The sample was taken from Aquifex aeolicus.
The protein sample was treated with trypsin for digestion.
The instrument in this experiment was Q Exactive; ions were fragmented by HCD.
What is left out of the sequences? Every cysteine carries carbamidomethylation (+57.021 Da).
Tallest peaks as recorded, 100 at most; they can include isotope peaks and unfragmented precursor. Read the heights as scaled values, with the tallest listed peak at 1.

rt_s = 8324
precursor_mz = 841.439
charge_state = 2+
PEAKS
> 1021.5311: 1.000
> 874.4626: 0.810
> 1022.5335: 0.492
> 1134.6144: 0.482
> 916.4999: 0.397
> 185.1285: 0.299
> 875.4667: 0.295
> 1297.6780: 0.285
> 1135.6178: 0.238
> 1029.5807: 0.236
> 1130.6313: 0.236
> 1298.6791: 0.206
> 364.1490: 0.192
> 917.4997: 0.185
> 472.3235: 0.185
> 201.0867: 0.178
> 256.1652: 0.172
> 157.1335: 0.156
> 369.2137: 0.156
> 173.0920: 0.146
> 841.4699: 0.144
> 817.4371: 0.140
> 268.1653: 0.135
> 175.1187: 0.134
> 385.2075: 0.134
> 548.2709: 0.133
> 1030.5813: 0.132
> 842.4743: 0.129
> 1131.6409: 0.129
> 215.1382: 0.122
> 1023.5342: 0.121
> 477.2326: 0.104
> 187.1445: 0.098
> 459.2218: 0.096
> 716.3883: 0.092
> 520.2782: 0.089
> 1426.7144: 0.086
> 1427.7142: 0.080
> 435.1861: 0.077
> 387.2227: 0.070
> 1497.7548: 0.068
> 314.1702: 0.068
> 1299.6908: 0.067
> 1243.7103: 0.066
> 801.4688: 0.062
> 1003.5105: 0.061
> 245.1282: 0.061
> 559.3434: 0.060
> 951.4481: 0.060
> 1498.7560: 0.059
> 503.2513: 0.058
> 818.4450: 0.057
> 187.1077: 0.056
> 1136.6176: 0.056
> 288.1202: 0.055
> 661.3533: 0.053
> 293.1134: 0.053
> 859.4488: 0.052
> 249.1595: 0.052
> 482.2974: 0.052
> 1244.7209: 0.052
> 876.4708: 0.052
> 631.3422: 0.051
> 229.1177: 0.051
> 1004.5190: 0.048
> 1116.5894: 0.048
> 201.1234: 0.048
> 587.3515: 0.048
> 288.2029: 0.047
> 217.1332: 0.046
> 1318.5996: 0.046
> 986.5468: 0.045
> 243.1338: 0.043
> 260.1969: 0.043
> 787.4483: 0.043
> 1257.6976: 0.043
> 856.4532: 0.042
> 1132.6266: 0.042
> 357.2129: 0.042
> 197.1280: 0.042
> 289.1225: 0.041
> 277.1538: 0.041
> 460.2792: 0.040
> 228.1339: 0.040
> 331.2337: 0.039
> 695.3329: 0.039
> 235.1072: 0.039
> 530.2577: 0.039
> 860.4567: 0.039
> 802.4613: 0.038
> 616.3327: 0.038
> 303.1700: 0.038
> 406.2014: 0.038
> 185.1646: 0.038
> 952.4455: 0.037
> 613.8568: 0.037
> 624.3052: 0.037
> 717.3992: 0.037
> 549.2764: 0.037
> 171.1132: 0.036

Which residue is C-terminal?
R (arginine).

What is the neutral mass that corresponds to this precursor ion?
The m/z less the proton mass (1.00728), all multiplied by 2, is 1680.863 Da.

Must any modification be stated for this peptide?
No, there is none to report.

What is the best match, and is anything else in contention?
1. ALAEYLFGTEDALIR (high)

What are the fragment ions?
157.13  a2
173.09  internal-AE-CO
175.12  y1
185.13  b2
201.09  internal-AE
249.16  internal-YL-CO
256.17  b3
277.15  internal-YL
288.12  internal-GTE
288.20  y2
293.11  internal-EY
314.17  internal-LAE
357.21  a4
364.15  internal-AEY
385.21  b4
435.19  internal-FGTE
472.32  y4
477.23  internal-LAEY
520.28  a5
530.26  b5-H2O
548.27  b5
549.28  b5 M+1
587.35  y5
661.35  b6
716.39  y6
817.44  y7
818.45  y7 M+1
856.45  y8-H2O
874.46  y8
875.47  y8 M+1
876.47  y8 M+2
1003.51  y9-H2O
1004.52  y9-H2O M+1
1021.53  y9
1022.53  y9 M+1
1023.53  y9 M+2
1134.61  y10
1135.62  y10 M+1
1136.62  y10 M+2
1297.68  y11
1298.68  y11 M+1
1299.69  y11 M+2
1426.71  y12
1427.71  y12 M+1
1497.75  y13
1498.76  y13 M+1

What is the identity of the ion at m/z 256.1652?
That's b3 at m/z 256.1652, in other words the first 3 residues (ALA), charge 1+.

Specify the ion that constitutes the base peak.
m/z 1021.5311, ion y9, the last 9 residues (FGTEDALIR), charge 1+.

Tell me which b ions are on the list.
b2, b3, b4, b5 and b6.